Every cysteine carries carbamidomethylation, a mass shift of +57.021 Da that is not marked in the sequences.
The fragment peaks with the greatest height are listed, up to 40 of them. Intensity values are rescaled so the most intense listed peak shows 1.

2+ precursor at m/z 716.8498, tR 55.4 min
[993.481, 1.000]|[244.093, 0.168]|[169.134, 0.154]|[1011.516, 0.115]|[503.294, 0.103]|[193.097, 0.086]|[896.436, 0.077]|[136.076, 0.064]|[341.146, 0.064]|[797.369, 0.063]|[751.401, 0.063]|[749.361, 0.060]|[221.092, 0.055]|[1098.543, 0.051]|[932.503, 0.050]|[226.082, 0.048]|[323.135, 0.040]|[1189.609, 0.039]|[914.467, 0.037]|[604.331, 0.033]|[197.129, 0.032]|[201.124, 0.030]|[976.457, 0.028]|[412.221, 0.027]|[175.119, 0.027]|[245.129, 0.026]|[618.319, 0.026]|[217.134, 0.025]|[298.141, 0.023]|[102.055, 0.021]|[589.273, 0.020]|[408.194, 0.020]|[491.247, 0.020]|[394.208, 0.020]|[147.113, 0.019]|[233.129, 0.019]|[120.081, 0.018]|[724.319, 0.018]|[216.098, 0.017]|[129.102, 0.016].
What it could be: {"ENPVPFMDSIQR": "very high, 99%"}
Molecular formula: C62H97N17O20S; Mass error: +2.4 ppm; Cleavages seen: 8 of 11; Protein: Tetraspanin (Q86D97); Residues: 136-147; Neutral mass: 1431.685 Da
Assigned peaks: 102.055: a1, 120.081: imm F, 169.134: internal PV-CO, 175.119: y1, 197.129: internal PV, 201.124: internal SI, 216.098: a2, 217.134: internal PF-CO, 226.082: b2-H2O, 244.093: b2, 245.129: internal PF, 323.135: b3-H2O, 341.146: b3, 503.294: y4, 618.319: y5, 749.361: y6, 797.369: b7-H2O, 896.436: y7, 976.457: y8-NH3, 993.481: y8, 1189.609: y10
Likely co-fragmented peptide: GYISPYFLNTEK [z=2] - 147.113: y1, 221.092: b2, 491.247: y4, 604.331: y5, 751.401: y6, 914.467: y7, 1011.516: y8, 1098.543: y9

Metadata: Taxon: Schistosoma mansoni. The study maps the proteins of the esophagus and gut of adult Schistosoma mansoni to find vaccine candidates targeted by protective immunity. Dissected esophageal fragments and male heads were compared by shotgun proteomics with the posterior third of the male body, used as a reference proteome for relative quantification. Recorded for this sample: material: esophageal fragment; time: adult, 45 days after mouse infection. Protease: trypsin.